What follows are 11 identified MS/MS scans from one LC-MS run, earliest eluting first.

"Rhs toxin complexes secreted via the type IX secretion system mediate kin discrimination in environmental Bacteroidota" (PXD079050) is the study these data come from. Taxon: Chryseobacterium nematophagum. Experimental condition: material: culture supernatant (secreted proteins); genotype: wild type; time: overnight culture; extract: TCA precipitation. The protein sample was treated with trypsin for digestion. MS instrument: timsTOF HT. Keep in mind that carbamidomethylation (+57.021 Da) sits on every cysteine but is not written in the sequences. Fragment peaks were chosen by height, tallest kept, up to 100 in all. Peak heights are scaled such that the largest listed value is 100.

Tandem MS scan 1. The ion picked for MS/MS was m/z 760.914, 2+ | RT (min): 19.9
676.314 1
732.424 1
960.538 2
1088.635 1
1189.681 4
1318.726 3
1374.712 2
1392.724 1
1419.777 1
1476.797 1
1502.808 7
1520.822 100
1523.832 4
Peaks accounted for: [(732.424, "y6"), (960.538, "y8"), (1088.635, "y9"), (1189.681, "y10"), (1318.726, "y11"), (1419.777, "y12"), (676.314, "b6"), (1374.712, "b12"), (1520.822, "precursor")]
Best candidate: TTETKDINKLTEK [strong, 90%]
Modified residues: none
Formula: C64H113N17O25
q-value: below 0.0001

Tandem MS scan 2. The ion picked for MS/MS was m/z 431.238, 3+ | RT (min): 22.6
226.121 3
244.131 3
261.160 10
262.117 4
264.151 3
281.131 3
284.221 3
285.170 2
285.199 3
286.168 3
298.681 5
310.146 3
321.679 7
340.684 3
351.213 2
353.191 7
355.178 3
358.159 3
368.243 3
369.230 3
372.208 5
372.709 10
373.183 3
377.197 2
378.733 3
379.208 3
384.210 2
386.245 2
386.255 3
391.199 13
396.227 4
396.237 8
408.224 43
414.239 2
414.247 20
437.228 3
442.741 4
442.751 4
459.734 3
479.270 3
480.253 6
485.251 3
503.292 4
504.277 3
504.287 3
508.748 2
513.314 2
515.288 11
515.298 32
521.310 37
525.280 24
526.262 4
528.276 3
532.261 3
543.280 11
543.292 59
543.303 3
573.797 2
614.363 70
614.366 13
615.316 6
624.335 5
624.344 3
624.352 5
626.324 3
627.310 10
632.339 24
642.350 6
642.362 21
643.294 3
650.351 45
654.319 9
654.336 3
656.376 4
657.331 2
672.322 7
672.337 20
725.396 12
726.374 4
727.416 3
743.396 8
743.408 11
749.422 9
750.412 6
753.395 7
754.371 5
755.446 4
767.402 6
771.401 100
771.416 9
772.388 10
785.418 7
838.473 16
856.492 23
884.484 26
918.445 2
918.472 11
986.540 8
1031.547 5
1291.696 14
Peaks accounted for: [(261.160, "y2"), (408.224, "y3"), (521.310, "y4"), (650.351, "y5"), (749.422, "y6"), (379.208, "y9^3"), (285.199, "b2"), (414.247, "b3"), (543.292, "b4"), (642.362, "b5"), (321.679, "b5^2"), (771.401, "b6"), (884.484, "b7"), (442.741, "b7^2"), (1031.547, "b8"), (244.131, "y2-17"), (391.199, "y3-17"), (504.277, "y4-17"), (632.339, "y5-18"), (396.237, "b3-18"), (525.280, "b4-18"), (526.262, "b4-17"), (624.344, "b5-18"), (753.395, "b6-18"), (754.371, "b6-17"), (377.197, "b6-18^2"), (386.255, "a3"), (515.298, "a4"), (614.363, "a5"), (743.408, "a6"), (856.492, "a7"), (1291.696, "precursor"), (262.117, "int. FN"), (358.159, "int. EEV")]
Best candidate: RKEEVEIFNK [very strong, 99%]
Modified residues: none
Formula: C57H94N16O18
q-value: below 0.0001
Organism: Chryseobacterium nematophagum

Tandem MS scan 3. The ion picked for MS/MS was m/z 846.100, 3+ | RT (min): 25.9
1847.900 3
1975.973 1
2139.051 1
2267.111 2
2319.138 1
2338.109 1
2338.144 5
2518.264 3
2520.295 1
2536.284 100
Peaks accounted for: [(1847.900, "y17"), (1975.973, "y18"), (2139.051, "y19"), (2267.111, "y20"), (2338.144, "y21"), (2319.138, "b21"), (2536.284, "precursor")]
Best candidate: VVAQYKPVFEGNDSTQNKANQAK [strong, 90%]
Modified residues: none
Formula: C110H174N32O37
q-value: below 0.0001

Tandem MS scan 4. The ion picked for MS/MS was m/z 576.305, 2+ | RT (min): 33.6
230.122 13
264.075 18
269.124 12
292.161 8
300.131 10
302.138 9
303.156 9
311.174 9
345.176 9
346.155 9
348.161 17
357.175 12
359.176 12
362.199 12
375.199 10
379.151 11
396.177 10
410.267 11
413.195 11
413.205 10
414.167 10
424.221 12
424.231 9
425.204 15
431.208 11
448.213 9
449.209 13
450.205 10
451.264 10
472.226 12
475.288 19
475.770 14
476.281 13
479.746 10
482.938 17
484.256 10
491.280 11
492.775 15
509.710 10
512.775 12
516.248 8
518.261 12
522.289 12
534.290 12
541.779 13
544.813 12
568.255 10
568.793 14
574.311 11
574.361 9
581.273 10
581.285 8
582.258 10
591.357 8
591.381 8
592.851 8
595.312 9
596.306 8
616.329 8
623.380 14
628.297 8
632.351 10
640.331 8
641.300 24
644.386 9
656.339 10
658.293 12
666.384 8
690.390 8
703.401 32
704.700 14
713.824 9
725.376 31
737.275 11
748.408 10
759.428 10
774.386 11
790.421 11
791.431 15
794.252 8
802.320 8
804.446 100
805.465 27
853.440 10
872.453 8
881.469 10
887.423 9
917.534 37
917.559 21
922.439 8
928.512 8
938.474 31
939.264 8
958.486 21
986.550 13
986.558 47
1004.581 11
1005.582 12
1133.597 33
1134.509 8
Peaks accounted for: [(362.199, "y3"), (475.288, "y4"), (574.361, "y5"), (703.401, "y6"), (804.446, "y7"), (917.534, "y8"), (1004.581, "y9"), (348.161, "b3"), (449.209, "b4"), (345.176, "y3-17"), (986.550, "y9-18"), (1005.582, "y9 isotope")]
Best candidate: M(+15.99)SLTEVLQSK [very strong, 99%]
Modified residues: oxidation on M1
Formula: C48H86N12O18S
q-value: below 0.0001

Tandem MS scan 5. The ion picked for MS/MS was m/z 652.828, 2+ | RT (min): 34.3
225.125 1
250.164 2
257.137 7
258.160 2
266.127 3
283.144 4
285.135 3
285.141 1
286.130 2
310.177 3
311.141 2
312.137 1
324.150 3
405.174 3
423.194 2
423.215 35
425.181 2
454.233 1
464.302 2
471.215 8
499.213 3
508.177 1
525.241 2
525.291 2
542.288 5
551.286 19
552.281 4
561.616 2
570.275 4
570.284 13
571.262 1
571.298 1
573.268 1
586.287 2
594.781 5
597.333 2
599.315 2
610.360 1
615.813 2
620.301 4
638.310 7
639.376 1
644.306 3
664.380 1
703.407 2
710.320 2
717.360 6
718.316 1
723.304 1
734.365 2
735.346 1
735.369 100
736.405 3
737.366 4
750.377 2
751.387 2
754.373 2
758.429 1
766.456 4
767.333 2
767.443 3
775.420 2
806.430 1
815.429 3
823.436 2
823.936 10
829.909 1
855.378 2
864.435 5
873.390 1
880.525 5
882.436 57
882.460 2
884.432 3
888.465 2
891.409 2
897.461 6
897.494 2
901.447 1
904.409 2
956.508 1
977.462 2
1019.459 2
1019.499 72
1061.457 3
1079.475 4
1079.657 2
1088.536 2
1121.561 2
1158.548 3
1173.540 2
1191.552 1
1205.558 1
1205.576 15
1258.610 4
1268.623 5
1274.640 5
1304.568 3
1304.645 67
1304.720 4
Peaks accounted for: [(310.177, "y2"), (454.233, "y4"), (551.286, "y5"), (638.310, "y6"), (735.369, "y7"), (882.436, "y8"), (1019.499, "y9"), (1205.576, "y10"), (423.215, "b3"), (570.284, "b4"), (754.373, "b6"), (1158.548, "b10"), (620.301, "y6-18"), (717.360, "y7-18"), (864.435, "y8-18"), (594.781, "y10-17^2"), (552.281, "b4-18"), (977.462, "b9-18"), (258.160, "a2"), (542.288, "a4"), (644.306, "precursor-17^2"), (1304.645, "precursor"), (285.135, "int. HF"), (471.215, "int. WHF")]
Best candidate: VWHFPSPGSYK [very strong, 99%]
Modified residues: none
Formula: C64H85N15O15
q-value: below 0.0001
Organism: Chryseobacterium nematophagum

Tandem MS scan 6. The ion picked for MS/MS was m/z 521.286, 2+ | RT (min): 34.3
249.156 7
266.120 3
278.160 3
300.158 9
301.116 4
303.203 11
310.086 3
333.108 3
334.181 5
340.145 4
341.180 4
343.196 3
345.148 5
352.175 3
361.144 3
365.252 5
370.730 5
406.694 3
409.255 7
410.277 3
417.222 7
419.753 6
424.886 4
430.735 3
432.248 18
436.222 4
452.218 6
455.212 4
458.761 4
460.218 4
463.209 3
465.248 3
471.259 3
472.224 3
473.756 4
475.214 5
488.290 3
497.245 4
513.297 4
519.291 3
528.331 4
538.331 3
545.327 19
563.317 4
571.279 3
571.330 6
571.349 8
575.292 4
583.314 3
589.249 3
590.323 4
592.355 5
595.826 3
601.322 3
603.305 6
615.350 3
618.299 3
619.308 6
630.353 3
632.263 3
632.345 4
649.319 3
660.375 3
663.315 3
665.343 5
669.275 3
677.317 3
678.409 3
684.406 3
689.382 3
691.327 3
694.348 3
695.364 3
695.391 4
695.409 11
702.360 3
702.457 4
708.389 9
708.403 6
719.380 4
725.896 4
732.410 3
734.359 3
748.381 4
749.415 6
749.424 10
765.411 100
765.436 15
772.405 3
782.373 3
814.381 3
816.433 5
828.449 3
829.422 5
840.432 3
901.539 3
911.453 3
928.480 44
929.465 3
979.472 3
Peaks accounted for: [(303.203, "y3"), (432.248, "y4"), (545.327, "y5"), (708.389, "y6"), (765.411, "y7"), (928.480, "y8"), (334.181, "b3"), (497.245, "b4"), (748.381, "y7-17"), (911.453, "y8-17"), (249.156, "a2"), (300.158, "int. LEG")]
Best candidate: LYGYLEGVK [very strong, 99%]
Modified residues: none
Formula: C50H76N10O14
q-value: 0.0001

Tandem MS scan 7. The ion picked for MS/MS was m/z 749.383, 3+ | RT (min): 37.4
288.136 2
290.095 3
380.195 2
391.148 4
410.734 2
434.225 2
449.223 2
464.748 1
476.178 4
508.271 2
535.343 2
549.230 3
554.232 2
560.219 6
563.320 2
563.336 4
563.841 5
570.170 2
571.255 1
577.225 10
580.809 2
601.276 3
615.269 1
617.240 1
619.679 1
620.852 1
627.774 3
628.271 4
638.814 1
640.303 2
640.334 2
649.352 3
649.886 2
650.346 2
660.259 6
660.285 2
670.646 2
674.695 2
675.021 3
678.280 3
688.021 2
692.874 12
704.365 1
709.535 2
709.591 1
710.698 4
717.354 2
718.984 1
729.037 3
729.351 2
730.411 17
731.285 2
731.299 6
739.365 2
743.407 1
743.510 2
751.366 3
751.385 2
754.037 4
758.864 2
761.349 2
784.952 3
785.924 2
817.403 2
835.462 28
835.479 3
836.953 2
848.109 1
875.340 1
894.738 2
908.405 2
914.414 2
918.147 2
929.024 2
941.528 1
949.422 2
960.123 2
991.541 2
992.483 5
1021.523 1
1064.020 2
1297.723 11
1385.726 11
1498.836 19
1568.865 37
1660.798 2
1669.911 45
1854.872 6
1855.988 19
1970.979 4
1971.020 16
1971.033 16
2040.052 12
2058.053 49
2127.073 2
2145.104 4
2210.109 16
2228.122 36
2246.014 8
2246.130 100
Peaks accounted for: [(730.411, "y7"), (563.336, "y11^2"), (620.852, "y12^2"), (1297.723, "y13"), (649.352, "y13^2"), (692.874, "y14^2"), (1568.865, "y16"), (1669.911, "y17"), (835.462, "y17^2"), (1855.988, "y18"), (1971.020, "y19"), (2058.053, "y20"), (2145.104, "y21"), (391.148, "b4"), (577.225, "b5"), (678.280, "b6"), (949.422, "b9"), (758.864, "b15^2"), (2040.052, "y20-18"), (2127.073, "y21-18"), (660.259, "b6-18"), (731.299, "b7-18"), (992.483, "b20-17^2"), (549.230, "a5"), (2246.130, "precursor"), (288.136, "int. WT"), (476.178, "int. SSDW"), (563.841, "y11^2 isotope")]
Best candidate: TSSDWTALSGDGPLKPSQATVK [very strong, 99%]
Modified residues: none
Formula: C97H156N26O35
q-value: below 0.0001

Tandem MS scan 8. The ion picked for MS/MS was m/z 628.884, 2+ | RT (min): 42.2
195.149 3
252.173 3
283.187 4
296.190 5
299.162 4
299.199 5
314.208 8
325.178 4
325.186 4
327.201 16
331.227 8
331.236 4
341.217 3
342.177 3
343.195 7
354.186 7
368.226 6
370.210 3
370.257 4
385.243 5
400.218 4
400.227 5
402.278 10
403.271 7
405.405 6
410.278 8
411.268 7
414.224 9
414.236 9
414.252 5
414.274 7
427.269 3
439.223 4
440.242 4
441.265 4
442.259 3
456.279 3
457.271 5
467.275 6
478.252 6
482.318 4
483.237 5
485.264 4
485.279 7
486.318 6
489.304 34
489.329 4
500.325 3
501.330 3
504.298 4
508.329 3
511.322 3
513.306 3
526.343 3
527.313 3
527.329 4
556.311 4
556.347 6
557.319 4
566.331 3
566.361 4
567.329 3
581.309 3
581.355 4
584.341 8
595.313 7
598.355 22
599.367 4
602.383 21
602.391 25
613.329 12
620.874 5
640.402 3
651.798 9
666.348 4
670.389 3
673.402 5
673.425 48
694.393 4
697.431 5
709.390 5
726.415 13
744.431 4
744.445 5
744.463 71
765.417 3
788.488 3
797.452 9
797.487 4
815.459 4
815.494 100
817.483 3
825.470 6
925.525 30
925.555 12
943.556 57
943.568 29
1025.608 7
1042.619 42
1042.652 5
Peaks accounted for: [(331.236, "y3"), (402.278, "y4"), (489.304, "y5"), (602.391, "y6"), (673.425, "y7"), (744.463, "y8"), (815.494, "y9"), (943.556, "y10"), (1042.619, "y11"), (314.208, "b3"), (442.259, "b4"), (513.306, "b5"), (584.341, "b6"), (385.243, "y4-17"), (797.487, "y9-18"), (925.555, "y10-18"), (1025.608, "y11-17"), (566.331, "b6-18"), (414.274, "a4"), (556.347, "a6"), (327.201, "int. AAAI"), (341.217, "int. LVQ"), (342.177, "int. QAAA"), (343.195, "int. AAIS"), (370.210, "int. VQAA")]
Best candidate: TLVQAAAISALAK [very strong, 99%]
Modified residues: none
Formula: C56H101N15O17
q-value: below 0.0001

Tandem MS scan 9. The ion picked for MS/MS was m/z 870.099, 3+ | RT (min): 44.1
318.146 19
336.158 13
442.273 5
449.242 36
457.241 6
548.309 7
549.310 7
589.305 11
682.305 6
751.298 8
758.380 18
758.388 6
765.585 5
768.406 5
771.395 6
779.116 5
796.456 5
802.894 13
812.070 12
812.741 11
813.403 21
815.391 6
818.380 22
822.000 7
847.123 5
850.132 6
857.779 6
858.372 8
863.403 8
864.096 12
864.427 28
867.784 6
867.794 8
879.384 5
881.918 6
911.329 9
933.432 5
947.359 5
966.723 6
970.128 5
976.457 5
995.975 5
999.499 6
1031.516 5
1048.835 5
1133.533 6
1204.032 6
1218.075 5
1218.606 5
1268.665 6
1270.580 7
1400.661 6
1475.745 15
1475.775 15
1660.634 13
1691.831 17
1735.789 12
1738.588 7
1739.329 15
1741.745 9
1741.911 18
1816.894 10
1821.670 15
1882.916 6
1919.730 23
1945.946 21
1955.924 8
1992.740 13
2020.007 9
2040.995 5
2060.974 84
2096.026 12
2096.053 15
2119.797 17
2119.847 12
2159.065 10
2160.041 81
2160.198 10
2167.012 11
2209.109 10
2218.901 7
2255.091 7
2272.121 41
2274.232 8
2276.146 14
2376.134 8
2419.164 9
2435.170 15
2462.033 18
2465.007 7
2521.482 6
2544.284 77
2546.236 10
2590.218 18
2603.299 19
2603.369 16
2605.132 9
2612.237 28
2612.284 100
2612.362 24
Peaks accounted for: [(442.273, "y4"), (589.305, "y5"), (818.380, "y7"), (1133.533, "y10"), (1270.580, "y11"), (1816.894, "y16"), (1945.946, "y17"), (2060.974, "y18"), (2160.041, "y19"), (758.380, "y20^3"), (1218.606, "y21^2"), (336.158, "b3"), (449.242, "b4"), (548.309, "b5"), (1475.745, "b13"), (802.894, "b14^2"), (1691.831, "b15"), (2167.012, "b19"), (2096.053, "y19-64"), (2255.091, "y20-18"), (2419.164, "y21-17"), (318.146, "b3-18"), (864.096, "precursor-18^3"), (864.427, "precursor-17^3")]
Best candidate: ATYLVDETGKIFHESVNDM(+15.99)PLGR [very strong, 99%]
Modified residues: oxidation on M19
Formula: C114H178N30O38S
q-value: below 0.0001

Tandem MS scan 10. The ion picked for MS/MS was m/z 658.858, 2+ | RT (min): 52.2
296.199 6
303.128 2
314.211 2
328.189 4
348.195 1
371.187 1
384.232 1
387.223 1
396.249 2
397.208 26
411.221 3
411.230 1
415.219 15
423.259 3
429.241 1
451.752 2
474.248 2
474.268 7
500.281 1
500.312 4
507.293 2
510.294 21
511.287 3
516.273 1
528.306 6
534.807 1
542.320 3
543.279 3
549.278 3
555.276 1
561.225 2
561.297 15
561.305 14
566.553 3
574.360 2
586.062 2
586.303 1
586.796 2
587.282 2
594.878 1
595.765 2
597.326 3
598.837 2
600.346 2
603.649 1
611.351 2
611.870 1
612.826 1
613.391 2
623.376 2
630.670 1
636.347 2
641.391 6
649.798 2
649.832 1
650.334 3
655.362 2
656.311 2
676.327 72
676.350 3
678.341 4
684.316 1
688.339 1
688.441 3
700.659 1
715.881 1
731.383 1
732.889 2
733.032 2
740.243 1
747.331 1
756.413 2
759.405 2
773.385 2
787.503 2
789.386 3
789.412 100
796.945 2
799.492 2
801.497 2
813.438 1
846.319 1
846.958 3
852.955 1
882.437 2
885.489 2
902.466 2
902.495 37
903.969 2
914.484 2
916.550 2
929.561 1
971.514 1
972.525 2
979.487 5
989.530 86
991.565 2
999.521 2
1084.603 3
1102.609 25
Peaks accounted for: [(474.268, "y4"), (561.297, "y5"), (676.327, "y6"), (789.412, "y7"), (902.495, "y8"), (451.752, "y8^2"), (989.530, "y9"), (1102.609, "y10"), (328.189, "b3"), (415.219, "b4"), (528.306, "b5"), (641.391, "b6"), (756.413, "b7"), (971.514, "y9-18"), (1084.603, "y10-18"), (397.208, "b4-18"), (510.294, "b5-18"), (623.376, "b6-18"), (387.223, "a4"), (500.312, "a5"), (613.391, "a6")]
Best candidate: DVISLLDSGELR [very strong, 99%]
Modified residues: none
Formula: C56H97N15O21
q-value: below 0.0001

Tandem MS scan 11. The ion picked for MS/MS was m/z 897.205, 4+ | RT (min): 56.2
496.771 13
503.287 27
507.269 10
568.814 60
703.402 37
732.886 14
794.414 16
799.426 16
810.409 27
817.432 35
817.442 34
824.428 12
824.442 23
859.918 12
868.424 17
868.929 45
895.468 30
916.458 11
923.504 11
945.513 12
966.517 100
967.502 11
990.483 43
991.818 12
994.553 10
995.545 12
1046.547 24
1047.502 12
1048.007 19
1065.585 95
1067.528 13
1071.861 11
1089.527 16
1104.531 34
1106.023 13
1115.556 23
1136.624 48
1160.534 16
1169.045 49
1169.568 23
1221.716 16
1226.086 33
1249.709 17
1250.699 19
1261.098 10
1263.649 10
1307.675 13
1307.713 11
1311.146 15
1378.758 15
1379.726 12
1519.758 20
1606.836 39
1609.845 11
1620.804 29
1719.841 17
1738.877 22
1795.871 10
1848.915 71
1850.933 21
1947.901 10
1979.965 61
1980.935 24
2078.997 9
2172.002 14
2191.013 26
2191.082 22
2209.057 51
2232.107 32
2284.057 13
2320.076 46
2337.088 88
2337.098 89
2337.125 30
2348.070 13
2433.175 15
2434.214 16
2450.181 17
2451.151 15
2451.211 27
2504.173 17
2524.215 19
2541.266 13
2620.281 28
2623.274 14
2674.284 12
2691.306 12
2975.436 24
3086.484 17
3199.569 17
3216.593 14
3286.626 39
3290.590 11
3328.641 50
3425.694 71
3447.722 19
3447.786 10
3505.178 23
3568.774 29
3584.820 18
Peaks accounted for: [(503.287, "y4"), (703.402, "y6"), (817.442, "y7"), (945.513, "y8"), (1046.547, "y9"), (1519.758, "y13"), (1620.804, "y14"), (868.424, "y15^2"), (1848.915, "y16"), (1979.965, "y17"), (990.483, "y17^2"), (1047.502, "y18^2"), (1104.531, "y19^2"), (2337.088, "y20"), (1169.045, "y20^2"), (2450.181, "y21"), (1261.098, "y22^2"), (2620.281, "y23"), (2691.306, "y24"), (2975.436, "y26"), (3216.593, "y28"), (1115.556, "y30^3"), (895.468, "b9"), (966.517, "b10"), (1065.585, "b11"), (1136.624, "b12"), (568.814, "b12^2"), (1249.709, "b13"), (1378.758, "b14"), (1606.836, "b16"), (1850.933, "b18"), (799.426, "y7-18"), (859.918, "y15-17^2"), (916.458, "y16-17^2"), (2191.013, "y19-17"), (2320.076, "y20-17"), (1160.534, "y20-17^2"), (2433.175, "y21-17"), (2504.173, "y22-17"), (2674.284, "y24-17"), (3086.484, "y27-17"), (3199.569, "y28-17"), (3425.694, "y31-18"), (1719.841, "b17-18"), (2623.274, "b25-18"), (1221.716, "a13"), (1048.007, "y18^2 isotope")]
Best candidate: AAVGALQHFAVALENNMLDTKEESTQNSLENIK [very strong, 99%]
Modified residues: none
Formula: C153H249N43O54S
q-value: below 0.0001
Organism: Chryseobacterium nematophagum